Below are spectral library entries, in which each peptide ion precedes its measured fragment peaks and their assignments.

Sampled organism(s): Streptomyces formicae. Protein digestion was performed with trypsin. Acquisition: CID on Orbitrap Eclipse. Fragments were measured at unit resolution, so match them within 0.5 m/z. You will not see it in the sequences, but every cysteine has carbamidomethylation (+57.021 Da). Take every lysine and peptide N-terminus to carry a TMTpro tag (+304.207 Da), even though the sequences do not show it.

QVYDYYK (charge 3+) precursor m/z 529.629
1) 299.2 0.038
2) 307.7 0.246 <y2²⁺>
3) 308.2 0.038
4) 389.2 0.200 <y3²⁺>
5) 389.7 0.044
6) 396.8 0.068
7) 404.4 0.064
8) 405.7 0.087 <b4²⁺>
9) 447.3 0.040
10) 450.4 0.053
11) 451.3 1.000 <y1>
12) 452.3 0.100 <y1 13C>
13) 455.9 0.036
14) 464.2 0.121
15) 464.9 0.061
16) 472.7 0.051
17) 473.2 0.112
18) 476.2 0.049
19) 477.3 0.150
20) 478.3 0.475 <b5-H2O²⁺>
21) 478.8 0.114
22) 480.4 0.064
23) 487.3 0.283 <b5²⁺>
24) 487.7 0.106
25) 492.7 0.063
26) 494.7 0.065
27) 499.3 0.048
28) 503.4 0.036
29) 503.8 0.039
30) 505.3 0.065
31) 511.3 0.068
32) 511.8 0.094
33) 512.3 0.110
34) 513.3 0.059
35) 517.6 0.089
36) 518.0 0.097
37) 518.6 0.046
38) 519.9 0.049
39) 520.4 0.119
40) 521.0 0.176
41) 522.4 0.059
42) 536.9 0.049
43) 545.9 0.135
44) 546.3 0.044
45) 550.8 0.041
46) 554.7 0.178
47) 555.3 0.051
48) 559.8 0.253 <b6-H2O²⁺>
49) 560.3 0.065
50) 565.4 0.064
51) 566.4 0.069
52) 568.8 0.404 <b6²⁺>
53) 569.3 0.203
54) 614.4 0.719 <y2>
55) 615.3 0.118 <y2 13C>
56) 636.4 0.038
57) 724.9 0.058
58) 725.4 0.104
59) 777.5 0.052 <y3>
60) 810.5 0.269 <b4>
61) 811.5 0.074 <b4 13C>
62) 955.5 0.047
63) 973.5 0.146 <b5>
64) 974.5 0.058 <b5 13C>
Probability: 0.85